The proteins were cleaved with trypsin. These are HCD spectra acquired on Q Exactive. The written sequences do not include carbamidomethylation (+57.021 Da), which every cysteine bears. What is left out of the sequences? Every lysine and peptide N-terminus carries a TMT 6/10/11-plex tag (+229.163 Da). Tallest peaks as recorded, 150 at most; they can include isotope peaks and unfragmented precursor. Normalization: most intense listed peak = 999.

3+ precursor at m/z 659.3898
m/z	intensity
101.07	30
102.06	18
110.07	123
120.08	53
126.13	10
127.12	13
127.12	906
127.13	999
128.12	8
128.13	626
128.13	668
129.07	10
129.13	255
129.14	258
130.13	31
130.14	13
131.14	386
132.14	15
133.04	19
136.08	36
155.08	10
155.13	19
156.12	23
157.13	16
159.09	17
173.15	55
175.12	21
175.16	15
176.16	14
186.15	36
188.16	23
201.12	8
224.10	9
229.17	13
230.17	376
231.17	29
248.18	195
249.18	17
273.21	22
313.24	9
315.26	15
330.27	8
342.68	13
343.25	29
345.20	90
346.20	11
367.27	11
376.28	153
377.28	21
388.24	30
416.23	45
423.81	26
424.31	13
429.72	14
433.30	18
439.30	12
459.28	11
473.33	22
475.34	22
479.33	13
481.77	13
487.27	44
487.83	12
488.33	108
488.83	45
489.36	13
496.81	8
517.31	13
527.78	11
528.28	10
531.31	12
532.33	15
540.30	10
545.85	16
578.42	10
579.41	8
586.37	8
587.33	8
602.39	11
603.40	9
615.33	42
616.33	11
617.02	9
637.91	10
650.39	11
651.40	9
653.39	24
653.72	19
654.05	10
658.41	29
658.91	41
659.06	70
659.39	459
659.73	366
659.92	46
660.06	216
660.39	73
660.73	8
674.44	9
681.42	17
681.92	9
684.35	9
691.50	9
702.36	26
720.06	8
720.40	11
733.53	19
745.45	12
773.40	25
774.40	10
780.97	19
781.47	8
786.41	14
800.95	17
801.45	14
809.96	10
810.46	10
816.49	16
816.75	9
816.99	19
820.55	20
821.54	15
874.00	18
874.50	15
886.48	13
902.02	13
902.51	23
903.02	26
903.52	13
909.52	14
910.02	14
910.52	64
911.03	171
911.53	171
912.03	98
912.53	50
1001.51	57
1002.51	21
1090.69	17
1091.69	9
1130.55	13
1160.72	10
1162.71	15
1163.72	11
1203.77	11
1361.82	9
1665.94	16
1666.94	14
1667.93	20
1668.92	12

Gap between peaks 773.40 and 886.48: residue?
That is a gap of 113.08, so it matches leucine or isoleucine (L/I) (residue mass 113.08).

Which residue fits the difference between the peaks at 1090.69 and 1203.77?
Subtraction gives 113.08, which matches the residue mass of leucine or isoleucine (L/I) (113.08).

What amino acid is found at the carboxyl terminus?
Lysine [K].

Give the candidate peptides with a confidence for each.
#1 DAAQSALDELKK 99%

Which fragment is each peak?
101.07	Q immonium
102.06	E immonium
126.13	tag reporter
127.12	tag reporter
127.12	tag reporter
127.13	tag reporter
128.12	tag reporter
128.13	tag reporter
128.13	tag reporter
129.13	tag reporter
129.14	tag reporter
130.13	tag reporter
130.14	tag reporter
131.14	tag reporter
132.14	tag reporter M+1
230.17	intact tag
231.17	intact tag M+1
345.20	b1+
346.20	b1+ M+1
367.27	y2++
376.28	y1+
377.28	y1+ M+1
388.24	a2+
416.23	b2+
423.81	y3++
424.31	y3++ M+1
459.28	a3+
479.33	y4-H2O++
487.27	b3+
488.33	y4++
488.83	y4++ M+1
545.85	y5++
587.33	a4+
602.39	y6++
615.33	b4+
616.33	b4+ M+1
637.91	y7++
653.39	parent-H2O+++
653.72	parent-H2O+++ M+1
654.05	parent-H2O+++ M+2
659.39	parent+++
659.73	parent+++ M+1
660.06	parent+++ M+2
660.39	parent+++ M+3
681.42	y8++
681.92	y8++ M+1
684.35	b5-H2O+
702.36	b5+
733.53	y2+
745.45	y9++
773.40	b6+
774.40	b6+ M+1
780.97	y10++
781.47	y10++ M+1
800.95	b11++
801.45	b11++ M+1
816.49	y11++
816.99	y11++ M+1
886.48	b7+
1001.51	b8+
1002.51	b8+ M+1
1090.69	y5+
1091.69	y5+ M+1
1130.55	b9+
1203.77	y6+

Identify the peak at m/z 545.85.
The peak at m/z 545.85 is y5++: the last 5 residues (DELKK), charge 2+.

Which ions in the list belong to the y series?
y1, y2, y3, y4, y5, y6, y7, y8, y9, y10 and y11.

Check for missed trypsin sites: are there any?
Missed cleavage count: 1; located after K11.

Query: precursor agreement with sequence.
The calculated value is m/z 659.3926, and the resulting error is -4.2 ppm.